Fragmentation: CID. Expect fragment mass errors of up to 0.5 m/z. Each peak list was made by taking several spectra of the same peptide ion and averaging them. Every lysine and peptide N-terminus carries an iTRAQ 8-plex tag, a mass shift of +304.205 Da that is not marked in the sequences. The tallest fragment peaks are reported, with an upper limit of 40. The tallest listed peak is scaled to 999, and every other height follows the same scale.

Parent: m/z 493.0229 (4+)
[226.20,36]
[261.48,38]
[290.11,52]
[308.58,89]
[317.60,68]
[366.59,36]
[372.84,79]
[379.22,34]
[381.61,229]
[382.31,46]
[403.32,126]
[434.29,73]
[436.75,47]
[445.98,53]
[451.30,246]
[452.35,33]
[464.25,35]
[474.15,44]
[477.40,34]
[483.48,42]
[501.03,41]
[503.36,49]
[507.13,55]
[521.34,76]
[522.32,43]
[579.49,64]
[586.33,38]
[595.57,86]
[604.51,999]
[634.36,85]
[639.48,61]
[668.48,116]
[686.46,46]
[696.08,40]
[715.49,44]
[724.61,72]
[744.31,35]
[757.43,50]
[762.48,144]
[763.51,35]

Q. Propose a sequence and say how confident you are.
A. ESLQPSDTDLGAK
Reliability: 0.99

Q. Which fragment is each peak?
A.
  451.30 y1
  579.49 y3
  604.51 y9++
  668.48 y10++
  521.34 b2
  634.36 b3
  762.48 b4
  595.57 y9-H2O++
  452.35 y1 13C
  763.51 b4 13C

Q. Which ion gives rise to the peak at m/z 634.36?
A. Assignment for m/z 634.36: b3, i.e. the first 3 residues (ESL), charge 1+.

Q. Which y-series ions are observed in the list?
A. y1, y3, y9 and y10.

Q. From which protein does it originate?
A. Oxygen-evolving enhancer protein 1-1, chloroplastic (PSBO1, P23321), residues 304 to 316 (shared; other genes: 1).

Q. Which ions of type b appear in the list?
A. b2, b3 and b4.